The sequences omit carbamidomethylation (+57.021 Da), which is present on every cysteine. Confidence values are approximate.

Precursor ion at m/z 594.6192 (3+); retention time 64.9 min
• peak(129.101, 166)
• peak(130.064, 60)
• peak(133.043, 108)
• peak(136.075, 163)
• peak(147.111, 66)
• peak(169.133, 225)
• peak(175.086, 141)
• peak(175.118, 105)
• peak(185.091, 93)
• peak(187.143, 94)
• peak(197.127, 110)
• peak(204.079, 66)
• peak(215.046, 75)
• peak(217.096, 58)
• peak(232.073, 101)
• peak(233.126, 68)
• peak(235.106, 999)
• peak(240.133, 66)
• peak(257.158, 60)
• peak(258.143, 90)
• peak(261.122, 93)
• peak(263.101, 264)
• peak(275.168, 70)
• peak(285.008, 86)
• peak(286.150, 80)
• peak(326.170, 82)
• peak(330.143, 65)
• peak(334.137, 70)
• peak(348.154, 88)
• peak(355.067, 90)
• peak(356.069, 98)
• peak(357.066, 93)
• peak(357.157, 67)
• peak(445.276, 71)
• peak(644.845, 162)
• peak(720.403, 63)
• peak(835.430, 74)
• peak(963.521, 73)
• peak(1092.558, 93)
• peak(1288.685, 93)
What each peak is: [(129.101, "y1-H2O"), (133.043, "imm(C(cam))"), (147.111, "y1"), (169.133, "internal PV-CO"), (197.127, "internal PV"), (204.079, "internal AC-CO"), (232.073, "internal AC"), (235.106, "a2"), (257.158, "y2-H2O"), (258.143, "y2-NH3"), (263.101, "b2"), (275.168, "y2"), (326.170, "internal PVE"), (334.137, "b3"), (357.157, "internal CPV"), (445.276, "y4"), (644.845, "y11++"), (720.403, "y6"), (835.430, "y7"), (963.521, "y8"), (1092.558, "y9"), (1288.685, "y11")]
First choice: DFACPVEKDFQGLQK
Reliability: high
Modified residues: only the fixed ones
Calculated mass: 1780.8454 Da
Mass error: -5.4 ppm
Bonds covered: 10 of 14
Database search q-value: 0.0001
Protein match: Sulfurtransferase (NITMOv2_3597, A0A0K2GGM9)

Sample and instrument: The sample was obtained from Nitrospira moscoviensis. Recorded for this sample: run type: fraction series; strain: M-1; genome: NZ_CP011801.1; material: cells; medium: NOB mineral salts medium with nitrite; setting: membrane bioreactor, steady state; extract: soluble protein fraction, high pH reversed-phase fractionated; fraction: high pH fraction 4. Digested with trypsin. Recorded on Q Exactive.